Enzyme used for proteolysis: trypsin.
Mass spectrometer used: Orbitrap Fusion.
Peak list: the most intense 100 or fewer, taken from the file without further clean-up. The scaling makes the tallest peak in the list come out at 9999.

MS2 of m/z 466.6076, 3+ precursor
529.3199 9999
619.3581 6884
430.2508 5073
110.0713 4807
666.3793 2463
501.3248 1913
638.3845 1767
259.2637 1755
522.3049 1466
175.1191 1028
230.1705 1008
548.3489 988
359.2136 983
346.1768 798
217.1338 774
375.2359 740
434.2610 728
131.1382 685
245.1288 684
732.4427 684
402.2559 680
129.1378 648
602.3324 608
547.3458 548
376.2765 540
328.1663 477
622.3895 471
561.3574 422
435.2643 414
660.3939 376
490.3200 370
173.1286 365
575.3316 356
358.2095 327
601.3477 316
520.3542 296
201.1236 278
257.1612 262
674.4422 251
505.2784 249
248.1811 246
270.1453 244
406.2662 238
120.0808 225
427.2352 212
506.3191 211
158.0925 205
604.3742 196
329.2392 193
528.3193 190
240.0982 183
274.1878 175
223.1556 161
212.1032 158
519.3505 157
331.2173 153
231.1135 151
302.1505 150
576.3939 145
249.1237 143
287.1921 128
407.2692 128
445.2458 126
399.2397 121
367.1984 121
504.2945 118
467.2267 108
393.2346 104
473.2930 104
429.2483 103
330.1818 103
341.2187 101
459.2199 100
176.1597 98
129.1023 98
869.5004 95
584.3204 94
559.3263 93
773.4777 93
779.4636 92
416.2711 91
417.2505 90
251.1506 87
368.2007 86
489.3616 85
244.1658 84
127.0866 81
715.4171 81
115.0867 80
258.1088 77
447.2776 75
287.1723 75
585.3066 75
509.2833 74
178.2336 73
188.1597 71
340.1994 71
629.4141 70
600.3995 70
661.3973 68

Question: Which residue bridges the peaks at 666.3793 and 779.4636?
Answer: Delta = 113.0843; match: leucine or isoleucine (L/I) (residue mass 113.0841).

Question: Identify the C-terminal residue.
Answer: The residue is arginine (R).

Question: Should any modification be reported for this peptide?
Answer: Yes. To report: a TMT 6/10/11-plex tag on the N-terminus.

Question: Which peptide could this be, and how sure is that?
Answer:
- (tmt)-EAVHLPFTVR (confidence 99%)

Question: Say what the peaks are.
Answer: 110.0713 is Imm-H, 120.0808 is Imm-F, 129.1378 is reporter ion, 131.1382 is reporter ion, 158.0925 is y1-NH3, 173.1286 is int(TV-CO), 175.1191 is y1, 201.1236 is int(TV), 217.1338 is int(PF-CO), 223.1556 is int(HL-CO), 230.1705 is tag ion, 231.1135 is int(FT-H2O), 245.1288 is int(PF), 249.1237 is int(FT), 251.1506 is int(HL), 257.1612 is y2-NH3, 274.1878 is y2, 328.1663 is int(PFT-H2O), 331.2173 is a1, 346.1768 is int(PFT), 358.2095 is y3-NH3, 359.2136 is b1, 375.2359 is y3, 402.2559 is a2, 430.2508 is b2, 445.2458 is int(PFTV), 501.3248 is a3, 504.2945 is y4-H2O, 505.2784 is y4-NH3, 522.3049 is y4, 529.3199 is b3, 601.3477 is y5-H2O, 602.3324 is y5-NH3, 619.3581 is y5, 638.3845 is a4, 666.3793 is b4, 715.4171 is y6-NH3, 732.4427 is y6, 779.4636 is b5, 869.5004 is y7

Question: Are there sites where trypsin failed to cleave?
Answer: Missed sites: 0.